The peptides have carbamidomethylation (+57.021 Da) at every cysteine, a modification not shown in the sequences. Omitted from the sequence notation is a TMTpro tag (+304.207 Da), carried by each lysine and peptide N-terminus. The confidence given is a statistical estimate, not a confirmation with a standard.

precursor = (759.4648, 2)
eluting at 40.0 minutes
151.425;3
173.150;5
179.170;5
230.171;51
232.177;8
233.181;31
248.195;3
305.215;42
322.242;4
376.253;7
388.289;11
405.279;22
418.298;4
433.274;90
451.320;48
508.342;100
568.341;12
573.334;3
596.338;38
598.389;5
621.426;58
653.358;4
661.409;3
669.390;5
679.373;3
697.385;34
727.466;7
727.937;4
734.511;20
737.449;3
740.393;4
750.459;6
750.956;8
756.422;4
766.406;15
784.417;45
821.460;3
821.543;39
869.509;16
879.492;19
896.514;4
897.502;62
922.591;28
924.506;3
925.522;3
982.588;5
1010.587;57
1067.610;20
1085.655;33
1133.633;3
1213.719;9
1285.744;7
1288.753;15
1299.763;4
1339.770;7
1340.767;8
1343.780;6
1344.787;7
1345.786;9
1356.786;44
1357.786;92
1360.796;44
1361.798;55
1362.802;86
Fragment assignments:
305.215 intact tag
405.279 a1
433.274 b1
451.320 y1
508.342 y2
568.341 a2
596.338 b2
621.426 y3
669.390 a3
679.373 b3-H2O
697.385 b3
734.511 y4
750.459 parent-H2O^2
750.956 parent-NH3^2
756.422 a4
766.406 b4-H2O
784.417 b4
821.543 y5
869.509 a5
879.492 b5-H2O
897.502 b5
922.591 y6
982.588 a6
1010.587 b6
1067.610 b7
1085.655 y7
Sequences that fit:
1. QYTSLLGK - 99%
Modified residues: only the fixed ones
Formula: C57[13C]14H118N12[15N]4O19
Error: +2.6 ppm
Share of listed intensity explained: 59%
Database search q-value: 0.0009

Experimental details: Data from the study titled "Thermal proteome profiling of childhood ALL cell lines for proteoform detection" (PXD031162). Material from Homo sapiens was analysed. Thermal proteome profiling of 20 childhood B cell precursor acute lymphoblastic leukemia cell lines was used to detect functional proteoform groups from peptide melting curves and to link proteoform thermal stability to drug sensitivity. Each TMTpro 16-plex set combines eight heating temperatures (41–63 °C) of two cell lines and was deeply fractionated by HiRIEF before LC-MS/MS. The digest was prepared with trypsin. The spectra come from Q Exactive HF, and fragmentation was by HCD.